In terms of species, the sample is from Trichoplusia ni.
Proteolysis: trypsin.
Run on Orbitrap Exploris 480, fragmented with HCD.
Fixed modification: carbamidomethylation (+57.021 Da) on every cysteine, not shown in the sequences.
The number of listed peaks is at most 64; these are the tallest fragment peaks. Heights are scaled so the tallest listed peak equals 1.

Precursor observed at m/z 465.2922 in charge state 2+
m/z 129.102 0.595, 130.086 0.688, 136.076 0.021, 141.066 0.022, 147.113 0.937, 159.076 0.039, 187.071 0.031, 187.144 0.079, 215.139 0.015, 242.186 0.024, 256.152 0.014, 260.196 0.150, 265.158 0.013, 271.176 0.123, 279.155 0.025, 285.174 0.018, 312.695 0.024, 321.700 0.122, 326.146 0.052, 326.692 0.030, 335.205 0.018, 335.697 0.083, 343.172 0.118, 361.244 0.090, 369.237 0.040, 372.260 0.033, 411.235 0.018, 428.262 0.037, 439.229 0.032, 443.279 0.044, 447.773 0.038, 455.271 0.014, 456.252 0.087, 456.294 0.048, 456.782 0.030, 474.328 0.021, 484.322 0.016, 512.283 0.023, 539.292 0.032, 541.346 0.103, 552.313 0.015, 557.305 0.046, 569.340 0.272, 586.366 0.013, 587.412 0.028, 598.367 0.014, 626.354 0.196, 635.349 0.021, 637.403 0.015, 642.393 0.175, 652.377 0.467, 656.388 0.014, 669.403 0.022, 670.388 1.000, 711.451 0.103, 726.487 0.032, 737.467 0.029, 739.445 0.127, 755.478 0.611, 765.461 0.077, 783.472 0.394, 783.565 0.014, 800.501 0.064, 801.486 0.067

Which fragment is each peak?
147.11 is y(1) +K | 260.20 is y(2) +I | 361.24 is y(3) +T | 474.33 is y(4) +I | 587.41 is y(5) +I | 372.26 is y(6)^2 +R | 187.07 is b(2) +GE | 343.17 is b(3) +R | 456.25 is b(4) +I | 569.34 is b(5) +I | 285.17 is b(5)^2 | 670.39 is b(6) +T | 335.70 is b(6)^2 | 783.47 is b(7) +I | 129.10 is y(1)-H2O | 130.09 is y(1)-NH3 | 242.19 is y(2)-H2O | 726.49 is y(6)-NH3 | 326.15 is b(3)-NH3 | 439.23 is b(4)-NH3 | 552.31 is b(5)-NH3 | 652.38 is b(6)-H2O | 326.69 is b(6)-H2O^2 | 765.46 is b(7)-H2O | 159.08 is a(2) | 428.26 is a(4) | 541.35 is a(5) | 642.39 is a(6) | 755.48 is a(7) | 456.78 is parent-NH3^2 | 187.14 is int IT-CO | 215.14 is int IT | 484.32 is int RIIT

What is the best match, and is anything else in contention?
1) GERIITIK (high, 99%)

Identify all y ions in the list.
y1, y2, y3, y4, y5 and y6.

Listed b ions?
b2, b3, b4, b5, b6 and b7.

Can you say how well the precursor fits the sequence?
Calculated m/z: 465.2926; error: -0.8 ppm.